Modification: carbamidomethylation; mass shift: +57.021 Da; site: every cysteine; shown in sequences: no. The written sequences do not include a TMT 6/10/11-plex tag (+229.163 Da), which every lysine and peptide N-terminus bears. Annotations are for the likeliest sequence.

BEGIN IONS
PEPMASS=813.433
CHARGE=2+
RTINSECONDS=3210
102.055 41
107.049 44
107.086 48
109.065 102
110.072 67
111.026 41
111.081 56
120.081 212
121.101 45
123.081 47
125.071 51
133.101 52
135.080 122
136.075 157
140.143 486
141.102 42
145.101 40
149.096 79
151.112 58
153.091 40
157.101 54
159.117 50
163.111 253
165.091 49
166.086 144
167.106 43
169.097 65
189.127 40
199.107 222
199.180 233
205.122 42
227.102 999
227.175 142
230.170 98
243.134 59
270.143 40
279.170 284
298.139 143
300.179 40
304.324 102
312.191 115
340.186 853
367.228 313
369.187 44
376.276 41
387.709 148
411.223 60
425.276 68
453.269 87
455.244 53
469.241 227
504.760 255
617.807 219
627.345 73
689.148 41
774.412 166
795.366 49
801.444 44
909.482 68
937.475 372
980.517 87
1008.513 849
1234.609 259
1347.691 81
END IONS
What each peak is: 166.086 y1 | 279.170 y2 | 367.228 b1 | 627.345 b3 | 774.412 b4 | 937.475 b5 | 469.241 b5++ | 1008.513 b6 | 504.760 b6++ | 1234.609 b8 | 617.807 b8++ | 1347.691 b9 | 909.482 a5 | 980.517 a6 | 298.139 int. APE | 340.186 int. PEL | 411.223 int. APEL | 453.269 int. PELL | 102.055 immonium E | 110.072 immonium H | 120.081 immonium F | 136.075 immonium Y | 230.170 whole tag
Proposed peptides:
1. HPYFYAPELLF - secure
Chemical formula: C80[13C]4H113N14[15N]O18 | Monoisotopic mass: 1624.8493 Da | Cleavages seen: 8 of 10 | Protein: Albumin (ALB, P02768) | Organism: Homo sapiens | Measured neutral mass: 1624.851 Da | Residues the ladder does not order: P2-Y3, P7-E8

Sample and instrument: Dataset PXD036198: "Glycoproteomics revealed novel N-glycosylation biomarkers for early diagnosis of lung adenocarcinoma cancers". This sample is of Homo sapiens origin. Protease: trypsin. Mass spectrometer Q Exactive HF, fragmentation HCD.